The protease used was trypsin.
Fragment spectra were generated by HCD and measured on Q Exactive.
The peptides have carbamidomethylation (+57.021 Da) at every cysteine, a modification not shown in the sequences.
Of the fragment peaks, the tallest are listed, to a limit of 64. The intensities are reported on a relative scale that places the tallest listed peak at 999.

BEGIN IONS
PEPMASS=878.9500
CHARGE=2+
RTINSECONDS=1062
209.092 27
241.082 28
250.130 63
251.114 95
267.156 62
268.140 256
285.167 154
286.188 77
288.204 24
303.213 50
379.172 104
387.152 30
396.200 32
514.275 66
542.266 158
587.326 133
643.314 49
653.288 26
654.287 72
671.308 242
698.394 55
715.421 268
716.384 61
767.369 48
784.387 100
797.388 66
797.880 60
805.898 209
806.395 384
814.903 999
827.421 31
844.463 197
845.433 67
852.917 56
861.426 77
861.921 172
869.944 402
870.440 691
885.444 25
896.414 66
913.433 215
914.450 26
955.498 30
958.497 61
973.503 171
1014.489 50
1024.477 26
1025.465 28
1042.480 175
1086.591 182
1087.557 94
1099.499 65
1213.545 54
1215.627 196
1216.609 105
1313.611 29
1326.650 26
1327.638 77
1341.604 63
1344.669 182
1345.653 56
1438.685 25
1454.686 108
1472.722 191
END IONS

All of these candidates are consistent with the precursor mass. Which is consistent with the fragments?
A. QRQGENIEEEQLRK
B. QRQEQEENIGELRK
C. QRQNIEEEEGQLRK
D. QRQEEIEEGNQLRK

D = QRQEEIEEGNQLRK.

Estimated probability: 0.99
What each peak is:
267.156	b2-H2O
268.140	b2-NH3
285.167	b2
286.188	y2-NH3
303.213	y2
387.152	internal-QEE
396.200	b3-NH3
514.275	a4
542.266	b4
643.314	a5
653.288	b5-H2O
654.287	b5-NH3
671.308	b5
698.394	y6-NH3
715.421	y6
767.369	b6-NH3
784.387	b6
797.388	b13-NH3 2+
805.898	b13 2+
806.395	y13-NH3 2+
844.463	y7
869.944	precursor-H2O 2+
870.440	precursor-NH3 2+
885.444	a7
896.414	b7-NH3
913.433	b7
955.498	y8-H2O
973.503	y8
1014.489	a8
1024.477	b8-H2O
1025.465	b8-NH3
1042.480	b8
1086.591	y9
1099.499	b9
1213.545	b10
1215.627	y10
1313.611	a11
1326.650	y11-H2O
1327.638	y11-NH3
1341.604	b11
1344.669	y11
1454.686	b12
1472.722	y12